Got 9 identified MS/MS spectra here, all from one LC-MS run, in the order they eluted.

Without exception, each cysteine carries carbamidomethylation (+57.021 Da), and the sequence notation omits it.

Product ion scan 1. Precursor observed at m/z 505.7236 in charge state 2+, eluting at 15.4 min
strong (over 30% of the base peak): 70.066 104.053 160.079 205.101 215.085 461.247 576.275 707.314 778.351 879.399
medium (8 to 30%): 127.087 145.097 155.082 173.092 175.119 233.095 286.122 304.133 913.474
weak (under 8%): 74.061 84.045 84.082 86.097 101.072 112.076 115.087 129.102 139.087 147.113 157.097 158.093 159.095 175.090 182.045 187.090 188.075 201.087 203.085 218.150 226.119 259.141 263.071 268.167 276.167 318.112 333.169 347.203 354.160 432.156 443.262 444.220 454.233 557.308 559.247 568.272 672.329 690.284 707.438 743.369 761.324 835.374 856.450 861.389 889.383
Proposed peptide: MTAMDNATR - 99%
Modified residues: none; Backbone bonds with an ion: 8 of 8; Protein match: ATP synthase gamma chain (atpG, A1B8N9); Organism: Paracoccus denitrificans
Peak identities: 74.061 (T immonium) | 104.053 (M immonium) | 145.097 (internal-TA-28) | 155.082 (internal-TA-18) | 158.093 (y1-17) | 173.092 (internal-TA) | 175.090 (internal-AM-28) | 175.119 (y1) | 203.085 (internal-AM) | 205.101 (a2) | 215.085 (b2-18) | 233.095 (b2) | 259.141 (y2-17) | 276.167 (y2) | 286.122 (b3-18) | 304.133 (b3) | 318.112 (internal-AMD) | 347.203 (y3) | 354.160 (y6^2) | 432.156 (internal-AMDN) | 444.220 (y4-17) | 461.247 (y4) | 559.247 (y5-17) | 576.275 (y5) | 690.284 (y6-17) | 707.314 (y6) | 761.324 (y7-17) | 778.351 (y7) | 861.389 (y8-18) | 879.399 (y8)

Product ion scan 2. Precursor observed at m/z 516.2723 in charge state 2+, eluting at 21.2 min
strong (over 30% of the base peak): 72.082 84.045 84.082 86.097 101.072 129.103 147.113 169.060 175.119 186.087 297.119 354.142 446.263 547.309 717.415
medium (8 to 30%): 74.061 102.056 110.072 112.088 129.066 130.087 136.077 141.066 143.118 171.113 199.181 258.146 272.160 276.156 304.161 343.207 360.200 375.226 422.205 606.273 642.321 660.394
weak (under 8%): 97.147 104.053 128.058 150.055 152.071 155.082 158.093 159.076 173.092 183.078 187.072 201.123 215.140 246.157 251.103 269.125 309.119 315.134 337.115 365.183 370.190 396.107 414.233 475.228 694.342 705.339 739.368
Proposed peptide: EGQGLTAVEK - 99%
Modified residues: none; Backbone bonds with an ion: 8 of 9; Protein match: Aconitase (Pden_4567, A1BAT6); Organism: Paracoccus denitrificans
Peak identities: 72.082 (V immonium) | 74.061 (T immonium) | 84.045 (E-18 immonium) | 84.082 (K-17 immonium) | 86.097 (L/I immonium) | 101.072 (Q immonium) | 102.056 (a1) | 129.103 (y1-18) | 130.087 (y1-17) | 143.118 (internal-GL-28) | 147.113 (y1) | 155.082 (internal-TA-18) | 158.093 (internal-GQ-28) | 159.076 (a2) | 169.060 (b2-18) | 171.113 (internal-GL) | 173.092 (internal-TA) | 186.087 (internal-GQ) | 187.072 (b2) | 215.140 (internal-LT) | 258.146 (y2-18) | 272.160 (internal-GLT) | 276.156 (y2) | 297.119 (b3-18) | 315.134 (b3) | 354.142 (b4-18) | 375.226 (y3) | 414.233 (y8-18^2) | 446.263 (y4) | 547.309 (y5) | 660.394 (y6) | 717.415 (y7) | 739.368 (b8-17)

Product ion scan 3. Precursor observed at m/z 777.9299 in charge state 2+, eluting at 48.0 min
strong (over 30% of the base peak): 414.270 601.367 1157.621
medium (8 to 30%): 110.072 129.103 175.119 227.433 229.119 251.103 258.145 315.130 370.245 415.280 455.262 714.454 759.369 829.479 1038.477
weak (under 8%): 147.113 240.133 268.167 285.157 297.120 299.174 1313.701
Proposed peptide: AGIGVDNVDIPAASKK - 90%
Modified residues: none; Backbone bonds with an ion: 7 of 15; Protein match: D-3-phosphoglycerate dehydrogenase (Pden_0814, A1B082); Organism: Paracoccus denitrificans
Peak identities: 129.103 (y1-18) | 147.113 (y1) | 240.133 (internal-PAA) | 299.174 (b4) | 455.262 (internal-PAASK) | 601.367 (y6) | 714.454 (y7) | 829.479 (y8) | 1157.621 (y11) | 1313.701 (y13)

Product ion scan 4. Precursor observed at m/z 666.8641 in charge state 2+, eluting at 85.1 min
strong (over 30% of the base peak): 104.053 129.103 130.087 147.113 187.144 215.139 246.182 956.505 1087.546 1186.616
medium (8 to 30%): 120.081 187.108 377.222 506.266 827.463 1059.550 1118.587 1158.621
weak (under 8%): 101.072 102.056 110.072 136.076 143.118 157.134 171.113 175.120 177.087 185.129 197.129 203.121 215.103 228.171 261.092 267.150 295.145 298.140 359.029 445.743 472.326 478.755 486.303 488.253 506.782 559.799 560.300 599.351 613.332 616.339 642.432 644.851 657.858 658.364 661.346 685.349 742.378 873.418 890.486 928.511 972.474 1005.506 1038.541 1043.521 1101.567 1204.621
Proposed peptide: TLLDRLDEMVK - 99%
Modified residues: none; Backbone bonds with an ion: 9 of 10; Protein match: Trigger factor (tig, A1B0F4); Organism: Paracoccus denitrificans
Peak identities: 102.056 (E immonium) | 104.053 (M immonium) | 129.103 (y1-18) | 130.087 (y1-17) | 147.113 (y1) | 187.144 (a2) | 197.129 (b2-18) | 215.139 (b2) | 228.171 (y2-18) | 246.182 (y2) | 261.092 (internal-EM) | 377.222 (y3) | 445.743 (y7^2) | 478.755 (b8^2) | 488.253 (y4-18) | 506.266 (y4) | 559.799 (y9^2) | 560.300 (y9^2 isotope) | 599.351 (b5) | 616.339 (y10^2) | 657.858 (prec-18^2) | 658.364 (prec-18^2 isotope) | 827.463 (b7) | 890.486 (y7) | 928.511 (a8) | 956.505 (b8) | 1005.506 (y8) | 1059.550 (a9) | 1087.546 (b9) | 1101.567 (y9-17) | 1118.587 (y9) | 1158.621 (a10) | 1186.616 (b10)

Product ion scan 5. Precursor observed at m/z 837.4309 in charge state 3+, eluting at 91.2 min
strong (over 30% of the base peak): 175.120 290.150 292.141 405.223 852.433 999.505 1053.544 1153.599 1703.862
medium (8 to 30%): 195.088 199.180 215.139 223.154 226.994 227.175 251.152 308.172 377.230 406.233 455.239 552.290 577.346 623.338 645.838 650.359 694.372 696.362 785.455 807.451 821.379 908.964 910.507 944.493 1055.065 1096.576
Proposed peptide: PGHLFAALPGSATHGGEFIQYALR - 90%
Modified residues: none; Backbone bonds with an ion: 13 of 23
Peak identities: 175.120 (y1) | 195.088 (internal-GH) | 223.154 (internal-HL-28) | 251.152 (internal-HL) | 290.150 (internal-FAA) | 292.141 (b3) | 308.172 (internal-GHL) | 377.230 (a4) | 405.223 (b4) | 455.239 (internal-GHLF) | 552.290 (b5) | 623.338 (b6) | 645.838 (y11^2) | 650.359 (y5) | 694.372 (b7) | 696.362 (y12^2) | 807.451 (b8) | 852.433 (y16^2) | 908.964 (y17^2) | 910.507 (y7) | 944.493 (y18^2) | 1053.544 (y20^2) | 1096.576 (y9) | 1153.599 (y10) | 1703.862 (y16)

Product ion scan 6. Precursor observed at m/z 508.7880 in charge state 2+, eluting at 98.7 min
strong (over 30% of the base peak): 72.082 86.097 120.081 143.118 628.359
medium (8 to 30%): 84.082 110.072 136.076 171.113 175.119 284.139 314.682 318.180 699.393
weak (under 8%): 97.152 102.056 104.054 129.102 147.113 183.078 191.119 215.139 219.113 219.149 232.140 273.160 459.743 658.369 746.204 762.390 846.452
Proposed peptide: GLFAPWLGR - 99%
Modified residues: none; Backbone bonds with an ion: 5 of 8; Protein match: Carbohydrate ABC transporter membrane protein 1, CUT1 family (Pden_2471, A1B4W4); Organism: Paracoccus denitrificans
Peak identities: 86.097 (L/I immonium) | 120.081 (F immonium) | 143.118 (a2) | 171.113 (b2) | 175.119 (y1) | 191.119 (internal-FA-28) | 219.113 (internal-FA) | 232.140 (y2) | 284.139 (internal-PW) | 314.682 (y5^2) | 318.180 (b3) | 628.359 (y5) | 699.393 (y6)

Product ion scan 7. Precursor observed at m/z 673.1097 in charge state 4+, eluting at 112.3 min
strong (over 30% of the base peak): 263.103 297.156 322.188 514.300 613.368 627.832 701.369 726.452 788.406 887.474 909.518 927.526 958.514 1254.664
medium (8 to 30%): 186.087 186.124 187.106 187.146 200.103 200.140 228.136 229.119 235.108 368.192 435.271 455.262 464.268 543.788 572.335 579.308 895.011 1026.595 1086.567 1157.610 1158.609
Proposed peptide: KTANVVLNSVFDFPAQAVDTHIFR - 99%
Modified residues: none; Backbone bonds with an ion: 15 of 23; Protein match: Endonuclease III (nth, A1B613); Organism: Paracoccus denitrificans
Peak identities: 186.087 (internal-AN) | 187.106 (internal-SV) | 200.103 (internal-AQ) | 200.140 (internal-LN-28) | 228.136 (internal-LN) | 235.108 (internal-FD-28) | 263.103 (internal-FD) | 297.156 (internal-PAQ) | 322.188 (y2) | 368.192 (internal-PAQA) | 435.271 (y3) | 455.262 (b9-18^2) | 464.268 (b9^2) | 514.300 (b5) | 543.788 (y9^2) | 572.335 (y4) | 579.308 (y10^2) | 613.368 (b6) | 627.832 (y11^2) | 701.369 (y12^2) | 726.452 (b7) | 788.406 (y6) | 887.474 (y7) | 909.518 (b9-18) | 927.526 (b9) | 958.514 (y8) | 1026.595 (b10) | 1086.567 (y9) | 1157.610 (y10) | 1158.609 (y10 isotope) | 1254.664 (y11)

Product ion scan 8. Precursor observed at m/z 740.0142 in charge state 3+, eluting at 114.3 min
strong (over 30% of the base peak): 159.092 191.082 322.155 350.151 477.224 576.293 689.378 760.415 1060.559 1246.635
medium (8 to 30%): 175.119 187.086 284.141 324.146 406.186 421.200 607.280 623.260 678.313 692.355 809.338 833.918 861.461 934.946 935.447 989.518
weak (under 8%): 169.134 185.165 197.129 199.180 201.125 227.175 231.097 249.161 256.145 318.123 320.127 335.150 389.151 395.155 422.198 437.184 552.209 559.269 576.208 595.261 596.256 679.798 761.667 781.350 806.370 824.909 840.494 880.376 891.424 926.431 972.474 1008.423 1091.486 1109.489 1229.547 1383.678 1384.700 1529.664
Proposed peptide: YWSDPWHWAQTAIVAACR - 99%
Modified residues: only the fixed ones; Backbone bonds with an ion: 15 of 17; Protein match: Citrate (Pro-3S)-lyase (Pden_0799, A1B067); Organism: Paracoccus denitrificans
Peak identities: 159.092 (W immonium) | 175.119 (y1) | 256.145 (internal-PW-28) | 284.141 (internal-PW) | 318.123 (y2-17) | 322.155 (a2) | 324.146 (internal-WH) | 335.150 (y2) | 350.151 (b2) | 406.186 (y3) | 421.200 (internal-PWH) | 437.184 (b3) | 477.224 (y4) | 552.209 (b4) | 559.269 (y5-17) | 576.293 (y5) | 607.280 (internal-PWHW) | 678.313 (internal-PWHWA) | 689.378 (y6) | 692.355 (y12^2) | 760.415 (y7) | 806.370 (internal-PWHWAQ) | 824.909 (y14-18^2) | 833.918 (y14^2) | 861.461 (y8) | 891.424 (y15^2) | 926.431 (y16-17^2) | 934.946 (y16^2) | 935.447 (y16^2 isotope) | 989.518 (y9) | 1060.559 (y10) | 1246.635 (y11) | 1529.664 (b12)

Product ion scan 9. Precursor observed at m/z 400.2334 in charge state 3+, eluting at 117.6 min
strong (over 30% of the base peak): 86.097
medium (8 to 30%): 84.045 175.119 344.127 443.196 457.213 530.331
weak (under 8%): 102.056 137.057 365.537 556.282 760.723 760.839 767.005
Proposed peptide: VPMDLIELLR - 90%
Modified residues: none; Backbone bonds with an ion: 4 of 9; Protein match: Methionine synthase (B12-independent) (Pden_1355, A1B1R3); Organism: Paracoccus denitrificans
Peak identities: 84.045 (E-18 immonium) | 86.097 (L/I immonium) | 102.056 (E immonium) | 175.119 (y1) | 344.127 (internal-PMD) | 443.196 (b4) | 457.213 (internal-PMDL) | 530.331 (y4) | 556.282 (b5)

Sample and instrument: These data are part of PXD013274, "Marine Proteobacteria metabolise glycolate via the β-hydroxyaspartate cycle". The sample was prepared from Paracoccus denitrificans PD1222. Experimental condition: strain: PD1222; material: cells; time: mid-exponential phase; extract: SDS lysate, tryptic peptides (SP3). The digest was prepared with trypsin. Data acquired on Q Exactive.